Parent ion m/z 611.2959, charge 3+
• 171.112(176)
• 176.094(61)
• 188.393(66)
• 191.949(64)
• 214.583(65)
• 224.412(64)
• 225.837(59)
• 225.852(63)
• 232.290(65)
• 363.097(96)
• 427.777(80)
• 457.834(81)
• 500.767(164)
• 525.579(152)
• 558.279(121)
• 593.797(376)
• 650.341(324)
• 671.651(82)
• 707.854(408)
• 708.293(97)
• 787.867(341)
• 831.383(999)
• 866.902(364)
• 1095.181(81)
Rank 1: VASC[+57.0215]DLADANRAVENAR
Chance of being right: 0.99
Close rivals: none
Elemental formula: C72H122N26O28S | Calculated mass: 1830.8643 Da | Backbone bonds with an ion: 8 of 16 | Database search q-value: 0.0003 | Observed mass: 1830.866 Da
Assignments:
171.112  b2
363.097  SC[+57.0215]D internal
500.767  y9++
525.579  y14+++
558.279  y10++
593.797  y11++
650.341  y12++
707.854  y13++
787.867  y14++
831.383  y15++
866.902  y16++

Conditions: The digest was prepared with trypsin. MS/MS on Orbitrap Fusion Lumos, fragmentation by HCD.